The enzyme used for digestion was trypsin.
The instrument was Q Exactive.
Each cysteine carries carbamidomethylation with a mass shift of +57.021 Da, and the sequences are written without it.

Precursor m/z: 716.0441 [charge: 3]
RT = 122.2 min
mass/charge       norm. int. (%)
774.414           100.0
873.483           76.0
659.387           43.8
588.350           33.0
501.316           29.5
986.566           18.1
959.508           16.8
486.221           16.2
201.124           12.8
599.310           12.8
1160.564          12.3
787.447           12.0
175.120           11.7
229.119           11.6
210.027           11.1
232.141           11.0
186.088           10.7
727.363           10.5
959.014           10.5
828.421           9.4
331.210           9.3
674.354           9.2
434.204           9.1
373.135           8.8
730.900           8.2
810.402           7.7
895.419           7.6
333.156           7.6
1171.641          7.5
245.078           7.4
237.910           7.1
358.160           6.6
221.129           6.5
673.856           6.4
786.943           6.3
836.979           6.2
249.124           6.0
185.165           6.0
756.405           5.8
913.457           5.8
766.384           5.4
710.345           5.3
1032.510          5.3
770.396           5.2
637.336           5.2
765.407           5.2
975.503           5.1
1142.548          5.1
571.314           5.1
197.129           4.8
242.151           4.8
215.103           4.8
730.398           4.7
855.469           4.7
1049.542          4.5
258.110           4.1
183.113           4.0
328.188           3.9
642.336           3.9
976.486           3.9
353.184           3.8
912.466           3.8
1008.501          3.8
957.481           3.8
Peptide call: LDEQLQTFGQIVDASGLVGR (0.50) or LDEQLQTFGQIVDASGIVGR (0.50)
Neutral mass: 2145.110 Da
Assignments for the leading candidate:
175.120  y1
186.088  int. GQ
201.124  a2
215.103  int. VD
221.129  int. TF-CO
229.119  b2
232.141  y2
242.151  int. QL
245.078  int. DE
249.124  int. TF
258.110  int. EQ
328.188  int. IVD
331.210  y3
333.156  int. FGQ
358.160  b3
373.135  int. DEQ
434.204  int. QTFG
486.221  b4
501.316  y5
571.314  a5
588.350  y6
599.310  b5
659.387  y7
710.345  b6-NH3
727.363  b6
756.405  y8-H2O
765.407  y15-H2O^2
774.414  y8
810.402  b7-H2O
828.421  b7
855.469  y9-H2O
873.483  y9
957.481  b8-H2O
959.508  y18^2
986.566  y10
1008.501  y19-NH3^2
1032.510  b9
1142.548  b10-H2O
1160.564  b10
1171.641  y12